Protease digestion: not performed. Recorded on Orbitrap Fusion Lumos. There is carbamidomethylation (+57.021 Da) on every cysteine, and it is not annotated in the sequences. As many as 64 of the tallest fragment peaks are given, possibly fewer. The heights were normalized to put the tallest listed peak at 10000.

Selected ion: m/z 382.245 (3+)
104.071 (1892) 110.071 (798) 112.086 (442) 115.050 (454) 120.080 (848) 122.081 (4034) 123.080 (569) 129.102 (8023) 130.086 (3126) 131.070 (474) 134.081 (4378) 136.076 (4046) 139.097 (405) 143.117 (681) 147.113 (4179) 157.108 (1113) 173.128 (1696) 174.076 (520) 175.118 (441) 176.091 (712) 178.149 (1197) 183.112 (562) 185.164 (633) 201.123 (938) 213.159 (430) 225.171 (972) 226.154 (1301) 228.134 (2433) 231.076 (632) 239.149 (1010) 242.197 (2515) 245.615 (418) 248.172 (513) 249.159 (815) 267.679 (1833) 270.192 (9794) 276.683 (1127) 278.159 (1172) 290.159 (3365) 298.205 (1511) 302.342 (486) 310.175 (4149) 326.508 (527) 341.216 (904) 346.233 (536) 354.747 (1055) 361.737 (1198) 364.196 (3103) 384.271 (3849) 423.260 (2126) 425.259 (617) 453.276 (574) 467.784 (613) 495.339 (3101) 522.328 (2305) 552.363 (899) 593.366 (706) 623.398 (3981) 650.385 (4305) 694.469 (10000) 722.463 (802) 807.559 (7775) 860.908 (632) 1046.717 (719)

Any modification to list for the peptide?
No modification to report.

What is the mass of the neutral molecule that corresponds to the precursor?
Mass (neutral) 1143.713 Da, computed as (m/z − 1.00728) × 3.

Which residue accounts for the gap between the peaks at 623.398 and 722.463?
They sit 99.065 apart, and that matches valine (V) (residue mass 99.068).

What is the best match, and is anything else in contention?
RLPKGAVLYK 99%

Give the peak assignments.
mz,ion
694.469,a7+
270.192,b2+
129.102,y1-H2O+
650.385,y6+
147.113,y1+
310.175,y2+
136.076,immonium Y
623.398,b6+
130.086,y1-NH3+
495.339,b4+
242.197,a2+
228.134,int(GAV)
522.328,y4+
423.260,y3+
267.679,b5-H2O++
226.154,int(PK)
361.737,b7++
276.683,b5++
341.216,int(GAVL)
552.363,b5+
722.463,b7+
593.366,y5+
185.164,int(VL-CO)
248.172,b4++
112.086,immonium R-NH3
175.118,b3-H2O++
213.159,int(VL)

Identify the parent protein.
Large ribosomal subunit protein bL27m (MRPL27, Q9P0M9), residues 119 to 128.

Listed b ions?
b2, b4, b5, b6 and b7.

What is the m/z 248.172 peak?
The annotation at m/z 248.172 is b4++, which stands for the first 4 residues (RLPK), charge 2+.